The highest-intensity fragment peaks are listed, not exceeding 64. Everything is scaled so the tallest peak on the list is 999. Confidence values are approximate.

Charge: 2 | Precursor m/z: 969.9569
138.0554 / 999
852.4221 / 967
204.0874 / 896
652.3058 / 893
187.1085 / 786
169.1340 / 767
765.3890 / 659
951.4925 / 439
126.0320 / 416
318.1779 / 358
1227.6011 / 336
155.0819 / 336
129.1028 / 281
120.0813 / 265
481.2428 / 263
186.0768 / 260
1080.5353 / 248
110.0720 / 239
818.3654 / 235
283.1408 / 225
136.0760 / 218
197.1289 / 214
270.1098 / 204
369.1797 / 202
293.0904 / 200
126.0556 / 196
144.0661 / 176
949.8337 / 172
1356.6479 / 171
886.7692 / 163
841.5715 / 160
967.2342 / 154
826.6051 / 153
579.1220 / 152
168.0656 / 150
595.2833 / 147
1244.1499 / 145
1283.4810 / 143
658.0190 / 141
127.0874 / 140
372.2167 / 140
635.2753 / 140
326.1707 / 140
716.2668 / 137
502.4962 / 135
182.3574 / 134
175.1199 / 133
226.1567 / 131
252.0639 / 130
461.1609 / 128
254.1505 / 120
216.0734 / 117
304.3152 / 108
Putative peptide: DVDGPVEFEVSIGNYGNK [confident, 99%]
Mods: none; Molecular formula: C85H127N21O31; Error: -0.7 ppm; Cleavages seen: 10 of 17; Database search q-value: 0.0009; Order taken from the database: D1-V6, G16-K18
Fragment assignments:
138.0554 / 999 (n/a)
852.4221 / 967 (y(8))
204.0874 / 896 (n/a)
652.3058 / 893 (y(6))
187.1085 / 786 (a(2))
169.1340 / 767 (n/a)
765.3890 / 659 (y(7))
951.4925 / 439 (y(9))
126.0320 / 416 (n/a)
318.1779 / 358 (y(3))
1227.6011 / 336 (y(11))
155.0819 / 336 (n/a)
129.1028 / 281 (y(1)-H2O)
120.0813 / 265 (immonium F)
481.2428 / 263 (y(4))
186.0768 / 260 (n/a)
1080.5353 / 248 (y(10))
110.0720 / 239 (n/a)
818.3654 / 235 (n/a)
283.1408 / 225 (n/a)
136.0760 / 218 (immonium Y)
197.1289 / 214 (n/a)
270.1098 / 204 (internal-DGP)
369.1797 / 202 (internal-VDGP)
293.0904 / 200 (n/a)
126.0556 / 196 (n/a)
144.0661 / 176 (n/a)
949.8337 / 172 (n/a)
1356.6479 / 171 (y(12))
886.7692 / 163 (n/a)
841.5715 / 160 (n/a)
967.2342 / 154 (n/a)
826.6051 / 153 (n/a)
579.1220 / 152 (n/a)
168.0656 / 150 (n/a)
595.2833 / 147 (y(5))
1244.1499 / 145 (n/a)
1283.4810 / 143 (n/a)
658.0190 / 141 (n/a)
127.0874 / 140 (n/a)
372.2167 / 140 (n/a)
635.2753 / 140 (y(6)-NH3)
326.1707 / 140 (internal-PVE)
716.2668 / 137 (n/a)
502.4962 / 135 (n/a)
182.3574 / 134 (n/a)
175.1199 / 133 (n/a)
226.1567 / 131 (n/a)
252.0639 / 130 (n/a)
461.1609 / 128 (n/a)
254.1505 / 120 (internal-GPV)
216.0734 / 117 (n/a)
304.3152 / 108 (n/a)

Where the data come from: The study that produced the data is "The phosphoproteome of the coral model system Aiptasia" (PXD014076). The sample was obtained from Exaiptasia diaphana. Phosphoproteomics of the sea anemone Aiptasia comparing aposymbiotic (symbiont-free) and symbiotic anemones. Sample conditions: material: whole anemones; extract: TiO2 phosphopeptide enrichment after high pH fractionation. Proteins were subjected to digestion with trypsin. These are deconvoluted peaks, so an ion of higher charge, the precursor included, can appear at its 1+ m/z.